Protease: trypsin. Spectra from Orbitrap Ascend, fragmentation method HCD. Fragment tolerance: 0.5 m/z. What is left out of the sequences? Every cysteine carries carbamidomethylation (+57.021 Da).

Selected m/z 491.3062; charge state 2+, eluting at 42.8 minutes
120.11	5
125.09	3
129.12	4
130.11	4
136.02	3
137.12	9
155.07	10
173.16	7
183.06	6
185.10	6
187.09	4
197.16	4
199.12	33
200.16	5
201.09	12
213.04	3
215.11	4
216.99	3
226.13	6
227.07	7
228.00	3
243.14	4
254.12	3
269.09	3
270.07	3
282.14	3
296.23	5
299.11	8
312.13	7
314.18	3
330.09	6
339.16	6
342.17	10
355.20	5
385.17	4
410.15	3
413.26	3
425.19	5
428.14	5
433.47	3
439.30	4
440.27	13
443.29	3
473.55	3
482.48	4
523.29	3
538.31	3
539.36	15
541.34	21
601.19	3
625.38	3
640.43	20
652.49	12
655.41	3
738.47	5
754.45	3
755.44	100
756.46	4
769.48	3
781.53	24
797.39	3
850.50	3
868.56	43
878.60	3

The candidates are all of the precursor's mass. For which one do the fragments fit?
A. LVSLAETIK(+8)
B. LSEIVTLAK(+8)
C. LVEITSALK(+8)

LSEIVTLAK(+8), choice B. b and y ions with a match: 7 for A, 13 for B and 8 for C.

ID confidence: almost certain, 99%
Peaks accounted for: 137.12 -> y1-H2O | 155.07 -> y1 | 173.16 -> a2 | 183.06 -> b2-H2O | 201.09 -> b2 | 226.13 -> y2 | 312.13 -> b3-H2O | 330.09 -> b3 | 339.16 -> y3 | 425.19 -> b4-H2O | 440.27 -> y4 | 443.29 -> b4 | 539.36 -> y5 | 625.38 -> b6-H2O | 652.49 -> y6 | 738.47 -> b7-H2O | 756.46 -> b7 | 781.53 -> y7 | 850.50 -> y8-H2O | 868.56 -> y8